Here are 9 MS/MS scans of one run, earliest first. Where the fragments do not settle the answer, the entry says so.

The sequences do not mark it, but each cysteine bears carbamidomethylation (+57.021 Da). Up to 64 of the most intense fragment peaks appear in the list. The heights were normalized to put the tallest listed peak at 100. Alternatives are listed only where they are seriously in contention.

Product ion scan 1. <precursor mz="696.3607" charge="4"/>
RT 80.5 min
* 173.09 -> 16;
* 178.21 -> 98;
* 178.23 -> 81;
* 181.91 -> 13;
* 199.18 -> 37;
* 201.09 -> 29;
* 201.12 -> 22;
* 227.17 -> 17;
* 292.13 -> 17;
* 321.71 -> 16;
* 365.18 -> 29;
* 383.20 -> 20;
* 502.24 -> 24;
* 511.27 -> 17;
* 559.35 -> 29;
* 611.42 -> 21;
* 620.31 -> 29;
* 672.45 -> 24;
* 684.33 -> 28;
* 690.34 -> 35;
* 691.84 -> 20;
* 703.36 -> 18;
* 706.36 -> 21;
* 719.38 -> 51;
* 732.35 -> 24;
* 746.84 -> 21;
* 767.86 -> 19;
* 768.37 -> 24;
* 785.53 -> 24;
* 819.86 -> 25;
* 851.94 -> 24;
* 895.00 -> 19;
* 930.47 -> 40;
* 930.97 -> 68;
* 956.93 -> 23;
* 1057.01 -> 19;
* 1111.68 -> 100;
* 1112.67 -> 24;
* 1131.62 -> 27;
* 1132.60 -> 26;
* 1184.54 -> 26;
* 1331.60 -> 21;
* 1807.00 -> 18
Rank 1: QRFDHIFYTGNTAVGK[+114.0429]IVMEAAAK selected as M+1 (tentative)
Observed mass: 2781.414 Da (M+1 peak)
Fragment annotation:
620.31: y6
719.38: y7
1131.62: y10
684.33: b5
690.34: b11^2
201.12: y2-NH3
732.35: b12-NH3^2
767.86: b13-NH3^2

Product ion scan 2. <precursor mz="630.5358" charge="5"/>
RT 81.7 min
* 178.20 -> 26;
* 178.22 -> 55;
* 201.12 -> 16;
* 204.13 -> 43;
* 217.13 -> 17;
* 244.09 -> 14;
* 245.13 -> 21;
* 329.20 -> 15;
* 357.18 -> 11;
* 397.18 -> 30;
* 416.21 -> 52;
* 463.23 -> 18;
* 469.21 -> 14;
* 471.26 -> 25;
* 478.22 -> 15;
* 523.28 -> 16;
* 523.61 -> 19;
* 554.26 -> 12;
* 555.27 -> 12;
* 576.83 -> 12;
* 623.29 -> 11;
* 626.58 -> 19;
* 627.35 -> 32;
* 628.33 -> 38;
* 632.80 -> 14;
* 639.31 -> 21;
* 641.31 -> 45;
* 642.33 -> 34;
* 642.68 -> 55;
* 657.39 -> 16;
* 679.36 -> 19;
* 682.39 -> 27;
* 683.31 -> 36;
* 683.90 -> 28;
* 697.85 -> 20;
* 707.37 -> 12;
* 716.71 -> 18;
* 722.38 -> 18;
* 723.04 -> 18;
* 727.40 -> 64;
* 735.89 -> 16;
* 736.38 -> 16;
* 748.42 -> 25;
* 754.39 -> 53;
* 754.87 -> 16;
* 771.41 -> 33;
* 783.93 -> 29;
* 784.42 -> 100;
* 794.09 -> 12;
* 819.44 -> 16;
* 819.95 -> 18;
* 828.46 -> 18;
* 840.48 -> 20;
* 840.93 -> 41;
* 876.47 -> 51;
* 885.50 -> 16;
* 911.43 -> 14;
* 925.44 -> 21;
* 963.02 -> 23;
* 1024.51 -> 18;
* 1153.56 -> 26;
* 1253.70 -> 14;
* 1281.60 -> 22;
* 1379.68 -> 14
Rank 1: HSATPFLK[+114.0429]VEPFLPGHYEVLDLKPN[+0.9840]GK (speculative)
Observed mass: 3147.643 Da
Fragment annotation:
204.13: y2
416.21: y4
657.39: y6
329.20: y6^2
885.50: y8
707.37: y12^2
735.89: y13^2
784.42: y14^2
523.28: y14^3
963.02: y17^2
397.18: b4
641.31: b6
754.39: b7
679.36: b17^3
722.38: b18^3
623.29: b6-H2O
736.38: b7-H2O
357.18: int(SATP)
471.26: int(K[+114.0429]VE)
828.46: int(PFLK[+114.0429]VE)
523.61: y14^3 M+1

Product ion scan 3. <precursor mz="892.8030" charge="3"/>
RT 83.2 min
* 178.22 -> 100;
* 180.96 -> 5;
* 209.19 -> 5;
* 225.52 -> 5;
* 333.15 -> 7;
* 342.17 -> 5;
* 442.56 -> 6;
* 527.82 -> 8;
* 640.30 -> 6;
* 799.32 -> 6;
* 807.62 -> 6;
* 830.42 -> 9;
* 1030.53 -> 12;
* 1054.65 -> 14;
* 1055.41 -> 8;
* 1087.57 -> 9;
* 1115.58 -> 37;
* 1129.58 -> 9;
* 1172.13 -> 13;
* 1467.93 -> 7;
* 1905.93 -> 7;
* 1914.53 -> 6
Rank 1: FGQLGLNDENDRYVPNLLK[+114.0429]SLR selected as M+1 (tentative)
Observed mass: 2675.387 Da (M+1 peak)
Fragment annotation:
1054.65: y8
527.82: y8^2
1030.53: y16^2
1115.58: y18^2
1172.13: y19^2
333.15: b3

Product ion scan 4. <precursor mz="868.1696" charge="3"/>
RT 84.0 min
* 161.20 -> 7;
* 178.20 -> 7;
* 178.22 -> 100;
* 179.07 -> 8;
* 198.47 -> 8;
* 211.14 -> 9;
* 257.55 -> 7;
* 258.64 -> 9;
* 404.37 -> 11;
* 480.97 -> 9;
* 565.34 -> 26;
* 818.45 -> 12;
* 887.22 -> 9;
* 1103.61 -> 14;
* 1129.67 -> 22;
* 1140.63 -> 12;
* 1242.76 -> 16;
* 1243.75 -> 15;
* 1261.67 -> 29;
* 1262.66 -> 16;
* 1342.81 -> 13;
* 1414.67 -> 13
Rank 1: LPIPRPGEVLGLVGTN[+0.9840]GIGK[+114.0429]STALK (tentative)
Observed mass: 2601.487 Da
Fragment annotation:
1103.61: y10
1261.67: y12
211.14: b2
1129.67: b11
565.34: b11^2
1242.76: b12

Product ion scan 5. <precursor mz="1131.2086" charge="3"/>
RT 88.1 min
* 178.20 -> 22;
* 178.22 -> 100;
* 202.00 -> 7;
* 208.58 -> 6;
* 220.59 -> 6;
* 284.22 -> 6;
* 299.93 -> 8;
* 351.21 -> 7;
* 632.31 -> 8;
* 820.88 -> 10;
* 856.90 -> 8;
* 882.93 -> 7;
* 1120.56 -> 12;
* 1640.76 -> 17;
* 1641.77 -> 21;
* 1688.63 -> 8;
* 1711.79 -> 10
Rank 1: SIATGK[+114.0429]N[+0.9840]GYIPSNYVAPADSIQAEEWYFGK (tentative)
Observed mass: 3390.604 Da
Fragment annotation:
1640.76: y14
820.88: y14^2
1711.79: y15
1120.56: b10
632.31: int(PSNYVA)
1641.77: y14 M+1

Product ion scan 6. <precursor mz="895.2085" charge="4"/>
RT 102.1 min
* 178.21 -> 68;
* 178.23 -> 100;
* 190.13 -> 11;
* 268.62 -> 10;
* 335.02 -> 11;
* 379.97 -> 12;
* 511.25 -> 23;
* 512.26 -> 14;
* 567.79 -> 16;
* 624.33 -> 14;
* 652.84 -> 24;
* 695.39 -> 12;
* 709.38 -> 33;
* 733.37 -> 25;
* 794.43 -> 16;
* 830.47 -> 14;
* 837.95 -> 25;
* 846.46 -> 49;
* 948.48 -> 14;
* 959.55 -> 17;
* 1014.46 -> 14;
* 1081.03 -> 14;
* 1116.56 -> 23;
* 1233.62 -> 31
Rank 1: HYLDQLNHILGILGSPSQEDLNCIINMK[+114.0429]AR selected as M+1 (good)
Mods: a diglycine remnant of ubiquitin on K28
Organism: Homo sapiens
Observed mass: 3576.805 Da (M+1 peak)
Fragment annotation:
733.37: y5
846.46: y6
959.55: y7
1233.62: y9
511.25: b8^2
567.79: b9^2
624.33: b10^2
652.84: b11^2
709.38: b12^2
794.43: b14^2
837.95: b15^2
1116.56: b9-H2O

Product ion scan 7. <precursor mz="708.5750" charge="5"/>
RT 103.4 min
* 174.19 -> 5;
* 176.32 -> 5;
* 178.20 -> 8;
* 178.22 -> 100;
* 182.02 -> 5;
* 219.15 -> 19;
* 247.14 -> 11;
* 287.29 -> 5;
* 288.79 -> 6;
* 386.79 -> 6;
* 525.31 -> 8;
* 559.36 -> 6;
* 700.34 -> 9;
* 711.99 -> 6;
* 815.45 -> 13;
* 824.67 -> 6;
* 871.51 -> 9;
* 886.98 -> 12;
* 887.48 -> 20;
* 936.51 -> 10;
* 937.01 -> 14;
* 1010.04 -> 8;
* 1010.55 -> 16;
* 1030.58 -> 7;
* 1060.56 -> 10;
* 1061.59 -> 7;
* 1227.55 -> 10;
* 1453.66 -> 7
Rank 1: FVIGN[+0.9840]GK[+114.0429]NLVDFTFVENVVHGHILAAEQLSR (tentative); alternatively FVIGNGK[+114.0429]N[+0.9840]LVDFTFVENVVHGHILAAEQLSR (speculative)
Observed mass: 3537.839 Da
Fragment annotation for the first candidate:
887.48: y8
886.98: y16^2
936.51: y17^2
1010.04: y18^2
1060.56: y19^2
247.14: b2
219.15: a2
937.01: y17^2 M+1

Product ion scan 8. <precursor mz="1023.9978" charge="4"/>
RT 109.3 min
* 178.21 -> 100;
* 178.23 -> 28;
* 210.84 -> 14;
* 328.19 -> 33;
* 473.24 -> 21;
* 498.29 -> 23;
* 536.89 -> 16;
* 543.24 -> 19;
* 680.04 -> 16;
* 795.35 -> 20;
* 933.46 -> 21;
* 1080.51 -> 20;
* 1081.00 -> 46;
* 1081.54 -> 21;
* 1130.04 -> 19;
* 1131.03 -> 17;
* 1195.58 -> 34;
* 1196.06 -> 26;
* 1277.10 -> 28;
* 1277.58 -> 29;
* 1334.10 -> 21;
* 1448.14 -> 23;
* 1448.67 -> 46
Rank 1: VDIVAINDPFIDLNYMVYMFQYDSTHGK[+114.0429]FHGTVK selected as M+1 (fair); alternatively VDIVAINDPFIDLNYMVYMFQYDSTHGKFHGTVK[+114.0429] selected as M+1 (speculative)
The peaks do not settle the modification site.
Organism: Homo sapiens
Observed mass: 4091.962 Da (M+1 peak)
Fragment annotation for the first candidate:
933.46: y15^2
1080.51: y17^2
1130.04: y18^2
1195.58: y19^2
1277.10: y20^2
1334.10: y21^2
1448.14: y23^2
328.19: b3
498.29: b5
473.24: int(DPFI)

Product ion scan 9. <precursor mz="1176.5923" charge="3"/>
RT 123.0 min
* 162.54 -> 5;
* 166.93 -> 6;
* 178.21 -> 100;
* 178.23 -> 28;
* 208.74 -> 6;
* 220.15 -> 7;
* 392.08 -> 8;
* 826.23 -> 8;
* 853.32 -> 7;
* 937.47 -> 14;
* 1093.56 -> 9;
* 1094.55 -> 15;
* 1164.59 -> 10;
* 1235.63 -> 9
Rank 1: DFIK[+114.0429]NMITGTSQADCAVLIVAAGVGEFEAGISK selected as M+1 (tentative)
Observed mass: 3526.755 Da (M+1 peak)
Fragment annotation:
937.47: y9
1093.56: y11
1164.59: y12
1235.63: b10
1094.55: y22-NH3^2

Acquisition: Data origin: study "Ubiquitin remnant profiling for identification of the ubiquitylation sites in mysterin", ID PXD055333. Sample origin: Homo sapiens. Sample details: strain: HEK293T; material: cells; genotype: mysterin RING finger mutant (H4014N) overexpression; extract: K-ε-GG ubiquitin remnant peptide enrichment. Proteolytic enzyme: trypsin. Which instrument and fragmentation? Orbitrap Fusion Lumos and HCD.